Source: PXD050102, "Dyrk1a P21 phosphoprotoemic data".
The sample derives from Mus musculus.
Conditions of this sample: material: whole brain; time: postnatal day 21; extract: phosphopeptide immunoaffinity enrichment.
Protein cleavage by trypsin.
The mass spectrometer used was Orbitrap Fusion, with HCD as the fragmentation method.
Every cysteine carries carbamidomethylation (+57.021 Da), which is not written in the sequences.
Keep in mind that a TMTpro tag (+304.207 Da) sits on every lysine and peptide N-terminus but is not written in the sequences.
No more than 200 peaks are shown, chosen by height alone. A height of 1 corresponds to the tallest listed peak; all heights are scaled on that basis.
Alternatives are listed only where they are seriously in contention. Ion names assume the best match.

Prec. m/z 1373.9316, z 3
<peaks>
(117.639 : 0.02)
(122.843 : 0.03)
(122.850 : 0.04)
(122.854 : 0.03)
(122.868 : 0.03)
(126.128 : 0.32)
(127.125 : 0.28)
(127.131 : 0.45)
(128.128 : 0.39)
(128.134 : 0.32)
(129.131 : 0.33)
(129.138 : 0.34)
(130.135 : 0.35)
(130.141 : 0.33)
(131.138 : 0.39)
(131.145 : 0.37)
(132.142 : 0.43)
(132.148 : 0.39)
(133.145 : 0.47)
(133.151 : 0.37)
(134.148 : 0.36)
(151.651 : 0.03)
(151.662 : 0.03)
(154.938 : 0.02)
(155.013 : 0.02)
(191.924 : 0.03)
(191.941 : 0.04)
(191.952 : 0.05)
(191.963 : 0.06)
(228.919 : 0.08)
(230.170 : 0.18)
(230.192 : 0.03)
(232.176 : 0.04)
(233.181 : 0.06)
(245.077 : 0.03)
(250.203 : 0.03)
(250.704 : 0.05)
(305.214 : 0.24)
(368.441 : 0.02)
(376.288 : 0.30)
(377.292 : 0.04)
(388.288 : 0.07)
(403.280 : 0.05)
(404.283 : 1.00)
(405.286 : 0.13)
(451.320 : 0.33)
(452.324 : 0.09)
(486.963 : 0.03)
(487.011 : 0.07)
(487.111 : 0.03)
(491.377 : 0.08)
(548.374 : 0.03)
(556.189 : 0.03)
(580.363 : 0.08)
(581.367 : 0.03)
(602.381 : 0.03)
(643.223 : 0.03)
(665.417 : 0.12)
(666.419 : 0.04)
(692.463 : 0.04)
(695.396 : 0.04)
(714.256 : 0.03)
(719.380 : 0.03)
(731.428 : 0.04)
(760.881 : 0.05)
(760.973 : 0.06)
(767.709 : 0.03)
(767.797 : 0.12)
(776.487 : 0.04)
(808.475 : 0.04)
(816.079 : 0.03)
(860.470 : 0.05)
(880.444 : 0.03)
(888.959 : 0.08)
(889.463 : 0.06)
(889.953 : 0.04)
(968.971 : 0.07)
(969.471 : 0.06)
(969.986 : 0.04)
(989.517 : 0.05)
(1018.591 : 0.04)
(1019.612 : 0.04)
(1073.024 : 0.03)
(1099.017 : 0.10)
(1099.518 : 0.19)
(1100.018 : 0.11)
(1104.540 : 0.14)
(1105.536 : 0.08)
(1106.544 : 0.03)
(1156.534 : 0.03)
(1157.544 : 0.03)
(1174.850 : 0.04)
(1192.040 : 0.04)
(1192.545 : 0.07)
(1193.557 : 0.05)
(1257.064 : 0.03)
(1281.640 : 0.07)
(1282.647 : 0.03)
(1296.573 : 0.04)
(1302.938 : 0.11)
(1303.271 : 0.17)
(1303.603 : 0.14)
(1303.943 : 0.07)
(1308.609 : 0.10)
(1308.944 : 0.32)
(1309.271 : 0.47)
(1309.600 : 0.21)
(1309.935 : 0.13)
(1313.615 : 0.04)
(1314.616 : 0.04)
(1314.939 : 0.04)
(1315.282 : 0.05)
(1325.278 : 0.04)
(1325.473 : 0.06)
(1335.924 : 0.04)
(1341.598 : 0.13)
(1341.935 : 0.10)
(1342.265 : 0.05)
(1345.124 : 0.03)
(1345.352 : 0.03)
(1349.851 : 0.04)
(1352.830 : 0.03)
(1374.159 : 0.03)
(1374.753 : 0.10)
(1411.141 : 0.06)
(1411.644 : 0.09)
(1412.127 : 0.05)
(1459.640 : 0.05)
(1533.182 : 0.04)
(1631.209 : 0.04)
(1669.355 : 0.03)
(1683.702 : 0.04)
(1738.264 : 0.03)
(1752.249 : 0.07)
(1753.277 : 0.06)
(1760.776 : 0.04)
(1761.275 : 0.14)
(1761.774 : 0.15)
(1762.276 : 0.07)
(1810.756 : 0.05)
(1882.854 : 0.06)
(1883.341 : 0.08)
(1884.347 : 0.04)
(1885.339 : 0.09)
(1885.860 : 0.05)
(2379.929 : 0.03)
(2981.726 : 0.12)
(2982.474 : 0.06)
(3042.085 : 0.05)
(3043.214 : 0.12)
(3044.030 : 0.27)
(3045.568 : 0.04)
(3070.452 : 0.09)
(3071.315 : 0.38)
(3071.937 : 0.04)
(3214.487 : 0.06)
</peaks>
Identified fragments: 451.320 [y1+]; 665.417 [y3+]; 1281.640 [y9+]; 719.380 [y10++]; 888.959 [y13++]; 968.971 [y14++]; 1099.017 [y16++]; 1156.534 [y17++]; 1192.040 [y18++]; 404.283 [b1+]; 602.381 [b3+]; 731.428 [b4+]; 860.470 [b5+]; 989.517 [b6+]; 1104.540 [b7+]; 880.444 [y13-NH3++]; 1459.640 [y23-H3PO4++]; 376.288 [a1+]; 305.214 [whole tag]; 126.128 [reporter]; 127.125 [reporter]; 127.131 [reporter]; 128.128 [reporter]; 128.134 [reporter]; 129.131 [reporter]; 129.138 [reporter]; 130.135 [reporter]; 130.141 [reporter]; 131.138 [reporter]; 131.145 [reporter]; 132.142 [reporter]; 132.148 [reporter]; 133.145 [reporter]; 133.151 [reporter]; 134.148 [reporter]; 377.292 [a1+ iso1]; 405.286 [b1+ iso1]; 452.324 [y1+ iso1]; 666.419 [y3+ iso1]; 889.463 [y13++ iso1]; 969.471 [y14++ iso1]; 1099.518 [y16++ iso1]; 1100.018 [y16++ iso2]; 1105.536 [b7+ iso1]; 1106.544 [b7+ iso2]; 1192.545 [y18++ iso1]; 1282.647 [y9+ iso1]
Best match: VPTEEEDGS[Phospho]S[Phospho]LEADMECPNQRPTESSDVDK
Chance of being right: 90%
Modifications: phosphorylation on S9 and phosphorylation on S10
Calculated mass: 4118.7508 Da
Precursor error: +5.4 ppm
Intensity explained: 56%
Organism: Mus musculus
Stretches of unproven order: P2-T3, G8-E12, M15-E16, P18-Q20, P22-D27, V28-D29